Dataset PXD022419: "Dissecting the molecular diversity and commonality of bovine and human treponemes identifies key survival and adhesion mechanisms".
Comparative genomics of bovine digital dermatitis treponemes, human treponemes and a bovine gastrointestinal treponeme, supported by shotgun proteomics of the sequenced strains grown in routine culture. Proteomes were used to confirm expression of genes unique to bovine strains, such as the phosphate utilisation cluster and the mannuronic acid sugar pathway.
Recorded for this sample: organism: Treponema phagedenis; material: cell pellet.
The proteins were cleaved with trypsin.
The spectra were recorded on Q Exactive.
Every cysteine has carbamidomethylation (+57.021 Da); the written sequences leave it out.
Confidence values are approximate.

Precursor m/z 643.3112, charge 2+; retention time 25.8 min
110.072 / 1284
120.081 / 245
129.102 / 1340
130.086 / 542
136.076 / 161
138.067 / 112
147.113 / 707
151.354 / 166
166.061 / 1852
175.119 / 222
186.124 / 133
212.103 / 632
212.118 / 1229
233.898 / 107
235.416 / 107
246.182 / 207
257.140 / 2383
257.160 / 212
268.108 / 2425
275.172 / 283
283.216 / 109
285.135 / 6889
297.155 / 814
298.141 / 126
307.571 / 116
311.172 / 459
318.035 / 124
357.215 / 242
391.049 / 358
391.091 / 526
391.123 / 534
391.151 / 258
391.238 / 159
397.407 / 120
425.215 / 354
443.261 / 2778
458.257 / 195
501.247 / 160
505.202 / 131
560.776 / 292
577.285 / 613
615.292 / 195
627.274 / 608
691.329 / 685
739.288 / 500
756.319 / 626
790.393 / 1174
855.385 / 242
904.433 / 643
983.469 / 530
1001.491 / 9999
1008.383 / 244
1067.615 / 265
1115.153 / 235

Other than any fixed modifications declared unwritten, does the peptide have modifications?
No modifications to list.

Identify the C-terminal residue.
Lysine (K)

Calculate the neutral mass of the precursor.
The value is 1284.608 Da, the product of (m/z − 1.00728) and 2.

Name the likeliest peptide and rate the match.
1. FHPNVNSDEVK - 99%

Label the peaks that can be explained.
[(147.113, "y1+"), (246.182, "y2+"), (577.285, "y5+"), (691.329, "y6+"), (790.393, "y7+"), (904.433, "y8+"), (1001.491, "y9+"), (501.247, "y9++"), (285.135, "b2+"), (129.102, "y1-H2O+"), (130.086, "y1-NH3+"), (357.215, "y3-H2O+"), (983.469, "y9-H2O+"), (560.776, "y10-H2O++"), (257.140, "a2+"), (212.103, "int. PN"), (311.172, "int. PNV"), (425.215, "int. PNVN"), (627.274, "int. PNVNSD"), (110.072, "Imm-H"), (120.081, "Imm-F")]

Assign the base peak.
Identity of m/z 1001.491: y9+ - the last 9 residues (PNVNSDEVK), charge 1+.